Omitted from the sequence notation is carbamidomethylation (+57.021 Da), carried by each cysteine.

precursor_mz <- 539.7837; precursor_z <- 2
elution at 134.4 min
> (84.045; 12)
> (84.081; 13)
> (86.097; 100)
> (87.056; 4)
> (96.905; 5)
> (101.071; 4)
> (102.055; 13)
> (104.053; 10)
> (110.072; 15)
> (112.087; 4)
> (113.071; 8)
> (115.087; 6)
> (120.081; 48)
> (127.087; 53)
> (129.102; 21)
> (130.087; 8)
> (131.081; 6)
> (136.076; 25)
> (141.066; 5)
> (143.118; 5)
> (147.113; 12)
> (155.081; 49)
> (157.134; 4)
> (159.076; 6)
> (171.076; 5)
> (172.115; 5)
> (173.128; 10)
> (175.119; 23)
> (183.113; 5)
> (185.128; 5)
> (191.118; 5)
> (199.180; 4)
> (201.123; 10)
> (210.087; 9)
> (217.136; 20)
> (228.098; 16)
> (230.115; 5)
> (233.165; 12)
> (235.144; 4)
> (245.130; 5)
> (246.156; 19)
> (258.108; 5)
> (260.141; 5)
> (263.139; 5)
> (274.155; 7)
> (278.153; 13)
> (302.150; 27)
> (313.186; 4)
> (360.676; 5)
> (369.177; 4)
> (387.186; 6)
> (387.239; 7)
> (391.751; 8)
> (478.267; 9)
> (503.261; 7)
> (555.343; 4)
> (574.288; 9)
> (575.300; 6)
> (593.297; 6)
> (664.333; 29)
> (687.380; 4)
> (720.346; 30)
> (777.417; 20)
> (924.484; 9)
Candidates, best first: {"GPFIADSLMK": "confident, 99%"}
Modified residues: none
Monoisotopic mass: 1077.5529 Da
Error: -0.0 ppm
Matched intensity: 58%
Cleavages seen: 7 of 9
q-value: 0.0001
Order taken from the database: G1-P2, S7-L8
Fragment matches: [(84.08, "imm K-NH3"), (86.10, "imm L/I"), (104.05, "imm M"), (120.08, "imm F"), (127.09, "a2"), (129.10, "y1-H2O"), (130.09, "y1-NH3"), (147.11, "y1"), (155.08, "b2"), (157.13, "int(IA-CO)"), (173.13, "int(SL-CO)"), (183.11, "int(SL-H2O)"), (185.13, "int(IA)"), (201.12, "int(SL)"), (245.13, "int(PF)"), (260.14, "y2-H2O"), (274.16, "a3"), (278.15, "y2"), (302.15, "b3"), (387.19, "int(IADS)"), (478.27, "y4"), (593.30, "y5"), (664.33, "y6"), (777.42, "y7"), (924.48, "y8")]

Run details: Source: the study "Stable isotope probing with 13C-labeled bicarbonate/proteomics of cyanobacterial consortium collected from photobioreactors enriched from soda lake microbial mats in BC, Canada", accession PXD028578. Cell pellets lysed in SDT buffer with bead beating and heating; FASP tryptic digestion; nanoLC on 50 cm PepMap C18 column, 260 min gradient, Q Exactive Plus Orbitrap; 13C/12C of peptides by Calis-p. Conditions of this sample: organism: cyanobacterial consortium (Candidatus Phormidium alkaliphilum with heterotrophic bacteria); material: cell pellet; treatment: 13C-bicarbonate (2% 13C); setting: stirred photobioreactor, 16:8 h light:dark. The protease used was trypsin. Fragmentation used: HCD.